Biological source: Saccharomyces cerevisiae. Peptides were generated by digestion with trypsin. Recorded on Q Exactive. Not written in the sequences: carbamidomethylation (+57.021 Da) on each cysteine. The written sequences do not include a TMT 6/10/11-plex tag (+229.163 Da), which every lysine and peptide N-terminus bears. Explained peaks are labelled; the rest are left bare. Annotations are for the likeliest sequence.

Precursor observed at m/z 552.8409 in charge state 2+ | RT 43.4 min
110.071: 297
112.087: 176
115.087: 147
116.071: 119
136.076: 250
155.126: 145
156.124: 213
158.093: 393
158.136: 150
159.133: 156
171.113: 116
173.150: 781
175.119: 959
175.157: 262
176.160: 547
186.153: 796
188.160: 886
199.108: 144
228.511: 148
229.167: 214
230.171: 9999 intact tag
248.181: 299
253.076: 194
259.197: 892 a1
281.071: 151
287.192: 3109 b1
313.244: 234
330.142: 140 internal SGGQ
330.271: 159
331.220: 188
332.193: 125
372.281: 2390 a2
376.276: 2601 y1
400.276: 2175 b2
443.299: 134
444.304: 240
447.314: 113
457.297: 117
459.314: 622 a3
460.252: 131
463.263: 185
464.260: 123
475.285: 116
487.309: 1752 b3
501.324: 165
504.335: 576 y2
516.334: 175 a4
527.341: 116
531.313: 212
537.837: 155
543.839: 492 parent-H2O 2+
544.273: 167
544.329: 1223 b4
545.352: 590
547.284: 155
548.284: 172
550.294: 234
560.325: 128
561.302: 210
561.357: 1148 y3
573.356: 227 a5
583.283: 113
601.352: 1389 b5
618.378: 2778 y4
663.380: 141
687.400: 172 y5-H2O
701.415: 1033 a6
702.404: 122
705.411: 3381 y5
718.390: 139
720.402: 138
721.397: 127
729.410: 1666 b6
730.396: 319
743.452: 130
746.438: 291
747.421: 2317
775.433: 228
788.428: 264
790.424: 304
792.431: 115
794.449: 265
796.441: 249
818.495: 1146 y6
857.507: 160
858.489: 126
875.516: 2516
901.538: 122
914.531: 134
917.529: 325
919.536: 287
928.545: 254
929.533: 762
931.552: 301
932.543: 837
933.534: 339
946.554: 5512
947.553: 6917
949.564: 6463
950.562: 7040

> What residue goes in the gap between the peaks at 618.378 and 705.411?
Measured gap 87.033 versus residue mass 87.032: a match to serine (S).

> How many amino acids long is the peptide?
Residues: 7.

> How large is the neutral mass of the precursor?
1103.667 Da, where the mass equals 2 times (m/z − 1.00728).

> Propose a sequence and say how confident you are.
1. GLSGGQK - 95%

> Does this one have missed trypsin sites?
Missed sites: 0.

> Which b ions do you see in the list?
b1, b2, b3, b4, b5 and b6.

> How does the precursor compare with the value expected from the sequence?
Computed m/z 552.8425, giving -2.9 ppm error.